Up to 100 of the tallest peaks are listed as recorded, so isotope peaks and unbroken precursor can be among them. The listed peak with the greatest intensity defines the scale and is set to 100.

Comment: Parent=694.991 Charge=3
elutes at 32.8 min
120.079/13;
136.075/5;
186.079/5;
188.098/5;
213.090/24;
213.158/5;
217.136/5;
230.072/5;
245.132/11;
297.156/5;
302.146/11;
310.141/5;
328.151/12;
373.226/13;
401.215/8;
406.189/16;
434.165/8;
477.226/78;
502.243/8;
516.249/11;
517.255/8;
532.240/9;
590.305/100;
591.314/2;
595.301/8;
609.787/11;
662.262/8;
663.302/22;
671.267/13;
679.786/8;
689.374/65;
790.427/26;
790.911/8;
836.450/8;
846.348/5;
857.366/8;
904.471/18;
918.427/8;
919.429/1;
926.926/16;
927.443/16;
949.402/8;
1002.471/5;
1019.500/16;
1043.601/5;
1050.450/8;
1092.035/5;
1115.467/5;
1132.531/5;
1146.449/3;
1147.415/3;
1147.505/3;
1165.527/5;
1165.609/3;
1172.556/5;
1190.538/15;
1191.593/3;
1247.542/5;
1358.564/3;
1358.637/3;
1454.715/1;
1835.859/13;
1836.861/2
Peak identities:
406.189,y3
477.226,y4
590.305,y5
689.374,y6
790.427,y7
904.471,y8
1019.500,y9
1190.538,y11
926.926,y17(2+)
328.151,b3
532.240,b5
1002.471,y9-17
1172.556,y11-18
1835.859,y17-17
918.427,y17-17(2+)
213.090,b2-18
310.141,b3-18
434.165,int(DFGN)
516.249,int(PFGVD)
120.079,Imm-F
591.314,y5 13C
1836.861,y17-17 13C
Proposed sequence: [+42.0106]-STPFGVDFGNDNTVIAC[+57.0215]AR
Assignment confidence: 0.99
Modifications: acetylation on the N-terminus and carbamidomethylation on C17 | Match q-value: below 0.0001 | Precursor neutral mass: 2081.951 Da | Order not shown by the fragments: S1-T2, F4-G5, V6-F8, G9-N10, C17-R19

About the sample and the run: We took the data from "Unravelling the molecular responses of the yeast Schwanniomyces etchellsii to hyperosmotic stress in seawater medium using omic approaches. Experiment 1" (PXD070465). Sample conditions: organism: Schwanniomyces etchellsii; strain: CECT 11406; material: yeast cells. Cleaved with trypsin. Acquisition instrument: TripleTOF 6600+.